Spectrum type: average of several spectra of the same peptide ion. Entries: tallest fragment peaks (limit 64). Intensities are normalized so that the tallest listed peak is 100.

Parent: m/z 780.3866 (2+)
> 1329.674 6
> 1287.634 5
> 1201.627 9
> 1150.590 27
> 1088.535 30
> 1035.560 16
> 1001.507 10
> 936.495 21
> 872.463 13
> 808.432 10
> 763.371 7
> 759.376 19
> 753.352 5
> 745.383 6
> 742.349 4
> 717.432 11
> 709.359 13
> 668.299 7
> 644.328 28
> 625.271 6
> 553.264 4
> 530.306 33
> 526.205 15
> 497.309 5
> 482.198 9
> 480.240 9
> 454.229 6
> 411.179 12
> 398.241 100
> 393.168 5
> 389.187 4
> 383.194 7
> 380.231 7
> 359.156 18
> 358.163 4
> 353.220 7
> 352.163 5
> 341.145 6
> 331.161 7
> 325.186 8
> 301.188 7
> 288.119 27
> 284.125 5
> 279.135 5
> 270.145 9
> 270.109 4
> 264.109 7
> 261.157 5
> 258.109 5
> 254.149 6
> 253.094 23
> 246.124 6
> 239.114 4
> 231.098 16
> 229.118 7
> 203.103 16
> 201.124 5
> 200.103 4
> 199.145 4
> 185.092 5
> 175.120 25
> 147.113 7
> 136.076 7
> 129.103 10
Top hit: TEGALSEIN(+0.98)NNLQR
Reliability: moderate
Alternative assignments: TEGALSEINN(+0.98)NLQR (very weak)
Same sequence; the site is what is uncertain.
Annotated peaks for the first candidate: 175.12 is y1 | 530.31 is y4 | 759.38 is y6 | 872.46 is y7 | 1001.51 is y8 | 1088.54 is y9 | 1201.63 is y10 | 1329.67 is y12 | 231.10 is b2 | 288.12 is b3 | 359.16 is b4 | 742.35 is y6-17 | 270.11 is b3-18 | 341.15 is b4-18 | 454.23 is b5-18 | 203.10 is a2 | 331.16 is a4 | 258.11 is internal EGA | 358.16 is internal EIN(+0.98)

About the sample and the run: The specimen is from Escherichia coli. Precursor fragmentation: HCD.